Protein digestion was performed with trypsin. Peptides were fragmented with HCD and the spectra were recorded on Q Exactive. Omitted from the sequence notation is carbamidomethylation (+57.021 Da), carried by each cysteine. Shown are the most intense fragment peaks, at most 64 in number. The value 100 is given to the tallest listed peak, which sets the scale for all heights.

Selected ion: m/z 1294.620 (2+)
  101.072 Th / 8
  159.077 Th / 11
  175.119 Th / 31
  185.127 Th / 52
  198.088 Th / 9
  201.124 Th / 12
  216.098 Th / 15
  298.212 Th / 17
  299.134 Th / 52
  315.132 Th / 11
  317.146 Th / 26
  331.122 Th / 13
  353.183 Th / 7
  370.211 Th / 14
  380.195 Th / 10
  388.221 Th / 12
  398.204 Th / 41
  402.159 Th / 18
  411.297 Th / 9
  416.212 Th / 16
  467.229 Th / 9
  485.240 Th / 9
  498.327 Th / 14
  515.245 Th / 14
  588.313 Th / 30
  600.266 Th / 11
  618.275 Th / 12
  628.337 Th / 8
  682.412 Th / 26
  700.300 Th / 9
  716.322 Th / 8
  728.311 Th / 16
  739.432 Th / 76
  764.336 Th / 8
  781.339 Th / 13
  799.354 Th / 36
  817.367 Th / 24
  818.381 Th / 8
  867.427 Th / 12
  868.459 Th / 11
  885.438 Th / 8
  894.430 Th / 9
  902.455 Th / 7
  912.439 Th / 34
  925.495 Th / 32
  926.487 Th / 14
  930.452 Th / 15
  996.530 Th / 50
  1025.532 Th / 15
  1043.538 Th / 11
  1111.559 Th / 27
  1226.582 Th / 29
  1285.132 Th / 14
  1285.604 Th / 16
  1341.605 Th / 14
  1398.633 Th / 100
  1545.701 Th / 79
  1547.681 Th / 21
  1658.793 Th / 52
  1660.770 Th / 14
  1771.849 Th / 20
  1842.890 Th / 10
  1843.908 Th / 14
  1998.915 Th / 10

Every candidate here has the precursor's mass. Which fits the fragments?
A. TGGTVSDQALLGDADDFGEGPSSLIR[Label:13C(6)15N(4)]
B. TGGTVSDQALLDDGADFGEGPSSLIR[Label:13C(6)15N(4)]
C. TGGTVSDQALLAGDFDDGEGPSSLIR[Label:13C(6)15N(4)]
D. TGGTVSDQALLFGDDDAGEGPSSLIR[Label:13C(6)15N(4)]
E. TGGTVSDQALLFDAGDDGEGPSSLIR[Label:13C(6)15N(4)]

Which one? D, TGGTVSDQALLFGDDDAGEGPSSLIR[Label:13C(6)15N(4)].

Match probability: 99%
Fragment matches: 185.127 = y1 | 298.212 = y2 | 411.297 = y3 | 498.327 = y4 | 682.412 = y6 | 739.432 = y7 | 925.495 = y9 | 996.530 = y10 | 1111.559 = y11 | 1226.582 = y12 | 1341.605 = y13 | 1398.633 = y14 | 1545.701 = y15 | 1658.793 = y16 | 1771.849 = y17 | 1842.890 = y18 | 159.077 = b2 | 216.098 = b3 | 317.146 = b4 | 416.212 = b5 | 618.275 = b7 | 817.367 = b9 | 930.452 = b10 | 1043.538 = b11 | 198.088 = b3-H2O | 299.134 = b4-H2O | 398.204 = b5-H2O | 485.240 = b6-H2O | 600.266 = b7-H2O | 728.311 = b8-H2O | 799.354 = b9-H2O | 912.439 = b10-H2O | 1025.532 = b11-H2O | 388.221 = a5 | 902.455 = a10 | 1285.604 = parent-H2O++ | 201.124 = internal-TV | 315.132 = internal-DQA | 331.122 = internal-SDQ | 402.159 = internal-SDQA | 101.072 = immonium Q | 1843.908 = y18 isotope